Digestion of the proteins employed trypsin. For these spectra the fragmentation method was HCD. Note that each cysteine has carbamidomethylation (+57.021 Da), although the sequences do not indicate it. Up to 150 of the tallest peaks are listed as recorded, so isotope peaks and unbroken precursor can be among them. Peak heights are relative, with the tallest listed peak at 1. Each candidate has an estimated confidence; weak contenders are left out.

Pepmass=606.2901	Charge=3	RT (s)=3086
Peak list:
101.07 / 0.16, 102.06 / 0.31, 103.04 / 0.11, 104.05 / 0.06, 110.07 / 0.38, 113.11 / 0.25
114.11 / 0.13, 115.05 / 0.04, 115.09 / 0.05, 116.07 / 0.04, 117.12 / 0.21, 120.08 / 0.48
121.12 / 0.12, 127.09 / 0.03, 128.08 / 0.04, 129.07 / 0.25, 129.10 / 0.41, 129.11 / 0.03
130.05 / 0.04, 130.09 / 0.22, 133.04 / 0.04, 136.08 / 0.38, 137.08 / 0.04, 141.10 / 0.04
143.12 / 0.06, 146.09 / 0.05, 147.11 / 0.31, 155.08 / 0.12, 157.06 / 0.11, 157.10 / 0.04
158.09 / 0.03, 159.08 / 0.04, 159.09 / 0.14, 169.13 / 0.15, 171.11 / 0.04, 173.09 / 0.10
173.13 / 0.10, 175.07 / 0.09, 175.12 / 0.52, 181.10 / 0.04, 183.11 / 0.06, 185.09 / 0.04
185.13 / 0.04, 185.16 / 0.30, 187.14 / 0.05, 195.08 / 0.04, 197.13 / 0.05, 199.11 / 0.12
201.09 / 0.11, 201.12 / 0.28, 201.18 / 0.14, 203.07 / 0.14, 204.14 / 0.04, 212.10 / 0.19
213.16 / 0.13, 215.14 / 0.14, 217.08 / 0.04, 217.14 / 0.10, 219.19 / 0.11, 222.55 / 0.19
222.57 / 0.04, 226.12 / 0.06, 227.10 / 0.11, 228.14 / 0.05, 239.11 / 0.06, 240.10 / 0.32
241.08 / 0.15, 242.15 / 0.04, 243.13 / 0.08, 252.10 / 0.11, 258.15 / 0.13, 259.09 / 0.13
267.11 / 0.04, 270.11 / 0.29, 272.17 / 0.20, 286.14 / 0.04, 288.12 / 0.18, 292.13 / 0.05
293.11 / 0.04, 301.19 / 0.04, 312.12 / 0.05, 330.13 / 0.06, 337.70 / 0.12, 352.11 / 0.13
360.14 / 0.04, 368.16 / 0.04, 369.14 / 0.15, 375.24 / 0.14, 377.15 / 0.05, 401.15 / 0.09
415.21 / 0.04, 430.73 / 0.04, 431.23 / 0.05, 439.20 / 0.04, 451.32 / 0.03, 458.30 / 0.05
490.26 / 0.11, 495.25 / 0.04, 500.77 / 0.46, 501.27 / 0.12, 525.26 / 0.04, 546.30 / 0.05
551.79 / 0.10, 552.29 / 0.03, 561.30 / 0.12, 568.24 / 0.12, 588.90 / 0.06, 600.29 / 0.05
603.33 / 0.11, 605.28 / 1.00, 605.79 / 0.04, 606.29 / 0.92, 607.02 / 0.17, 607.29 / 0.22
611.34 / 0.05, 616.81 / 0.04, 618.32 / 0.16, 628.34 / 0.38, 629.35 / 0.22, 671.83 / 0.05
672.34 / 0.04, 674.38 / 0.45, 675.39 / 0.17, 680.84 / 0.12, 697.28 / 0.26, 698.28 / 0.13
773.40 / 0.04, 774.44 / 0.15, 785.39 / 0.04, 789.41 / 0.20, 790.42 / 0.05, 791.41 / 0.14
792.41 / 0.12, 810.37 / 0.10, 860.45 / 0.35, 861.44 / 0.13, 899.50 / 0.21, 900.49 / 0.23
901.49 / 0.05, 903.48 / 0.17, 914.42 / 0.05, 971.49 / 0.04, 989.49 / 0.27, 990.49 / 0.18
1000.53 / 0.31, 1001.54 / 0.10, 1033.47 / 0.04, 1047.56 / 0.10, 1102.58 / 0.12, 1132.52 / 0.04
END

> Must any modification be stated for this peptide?
No, none to report.

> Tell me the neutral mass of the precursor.
Using (m/z − 1.00728) × 3, the mass is 1815.848 Da.

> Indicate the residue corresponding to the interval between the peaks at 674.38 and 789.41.
The gap equals 115.03 and corresponds to aspartate (D), which has a residue mass of 115.03.

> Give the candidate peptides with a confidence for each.
QQEAEELEADIREEK, probability 99%

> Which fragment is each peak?
101.07 is a_1, 102.06 is immonium E, 129.10 is y_1-18, 129.11 is immonium R, 130.09 is y_1-17, 147.11 is y_1, 239.11 is b_2-18, 240.10 is b_2-17, 258.15 is y_2-18, 312.12 is internal-EAE-18, 330.13 is internal-EAE, 337.70 is y_5^2, 368.16 is b_3-18, 369.14 is b_3-17, 430.73 is y_7^2, 495.25 is y_8^2, 551.79 is y_9^2, 552.29 is y_9^2+i, 561.30 is y_4, 568.24 is b_5-18, 600.29 is prec-18^3, 606.29 is prec^3, 671.83 is y_11-18^2, 674.38 is y_5, 675.39 is y_5+i, 680.84 is y_11^2, 697.28 is b_6-18, 698.28 is b_6-18+i, 789.41 is y_6, 810.37 is b_7-18, 860.45 is y_7, 971.49 is y_8-18, 989.49 is y_8, 990.49 is y_8+i, 1102.58 is y_9

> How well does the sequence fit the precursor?
m/z (calc) = 606.2902; error = -0.1 ppm.

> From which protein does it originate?
Tripartite motif-containing protein 5 (TRIM5, Q9C035), residues 153 to 167.